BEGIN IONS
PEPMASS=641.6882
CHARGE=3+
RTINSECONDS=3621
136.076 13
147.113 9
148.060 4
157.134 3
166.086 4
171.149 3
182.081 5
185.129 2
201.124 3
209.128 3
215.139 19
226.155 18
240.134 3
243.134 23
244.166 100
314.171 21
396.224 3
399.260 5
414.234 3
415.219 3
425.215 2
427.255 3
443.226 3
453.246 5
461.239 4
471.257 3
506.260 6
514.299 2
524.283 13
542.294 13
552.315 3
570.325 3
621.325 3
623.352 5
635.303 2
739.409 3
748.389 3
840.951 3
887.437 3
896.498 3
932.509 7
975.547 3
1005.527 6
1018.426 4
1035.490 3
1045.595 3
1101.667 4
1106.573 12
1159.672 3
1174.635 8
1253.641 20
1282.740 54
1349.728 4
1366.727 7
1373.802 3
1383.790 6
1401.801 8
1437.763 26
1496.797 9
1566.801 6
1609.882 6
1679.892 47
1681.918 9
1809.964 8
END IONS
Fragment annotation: 147.113 y1 +K | 244.166 y2 +P | 621.325 y5 +VYD | 1349.728 y11 | 1496.797 y12 +F | 1609.882 y13 +L | 1809.964 y15 +EA | 243.134 b2 +LE | 314.171 b3 +A | 427.255 b4 +L | 932.509 b8 | 1045.595 b9 +L | 1174.635 b10 +E | 1401.801 b12 +KV | 1679.892 b14 +YD | 226.155 y2-H2O | 514.299 b9-H2O++ | 1383.790 b12-H2O | 215.139 a2 | 399.260 a4 | 1373.802 a12 | 157.134 internal AL-CO | 185.129 internal AL | 461.239 internal EALF | 506.260 internal FTKE | 136.076 Imm-Y
Suggested sequence: LEALFTKELEKVYDPK [99%]
Chemical formula: C90H143N19O27 | Precursor mass error: +1.4 ppm | Stretches of unproven order: T6-E8, Y13-D14

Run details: The study covers Homo sapiens and Human immunodeficiency virus 1. Sample conditions: strain: CD4.221-C*12:02; material: B lymphoblastoid cells; treatment: HIV-1 NL4-3 PolV472A infection; genotype: virus Pol V472A mutant; time: 3 days post infection; extract: HLA class I peptides (W6/32 immunoprecipitation); fraction: even fraction pool. No protease was used to prepare these peptides. The spectra were recorded on Q Exactive HF.